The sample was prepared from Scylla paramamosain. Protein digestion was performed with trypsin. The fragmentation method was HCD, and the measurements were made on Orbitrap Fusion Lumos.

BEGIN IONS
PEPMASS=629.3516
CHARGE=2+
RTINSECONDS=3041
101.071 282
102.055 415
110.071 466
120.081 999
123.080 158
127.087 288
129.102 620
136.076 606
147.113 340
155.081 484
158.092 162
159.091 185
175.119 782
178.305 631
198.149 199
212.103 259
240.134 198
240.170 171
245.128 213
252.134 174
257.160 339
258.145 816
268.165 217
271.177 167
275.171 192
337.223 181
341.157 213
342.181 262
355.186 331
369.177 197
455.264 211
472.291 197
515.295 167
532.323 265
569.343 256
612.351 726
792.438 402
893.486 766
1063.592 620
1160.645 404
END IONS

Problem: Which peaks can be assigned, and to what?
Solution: imm F 120.081 | internal-PG-CO 127.087 | imm Y 136.076 | internal-PG 155.081 | y1-NH3 158.092 | y1 175.119 | internal-PF 245.128 | b3 252.134 | internal-PGI 268.165 | y2-NH3 271.177 | internal-PPF 342.181 | internal-PPFI 455.264 | y4-NH3 515.295 | y4 532.323 | y5-NH3 612.351 | y6 792.438 | y7 893.486 | y9 1063.592 | y10 1160.645

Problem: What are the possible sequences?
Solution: PPGITYPPFIR (prob. 99%)

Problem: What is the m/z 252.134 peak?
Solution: m/z: 252.134 | Ion: b3 | Description: the first 3 residues (PPG), charge 1+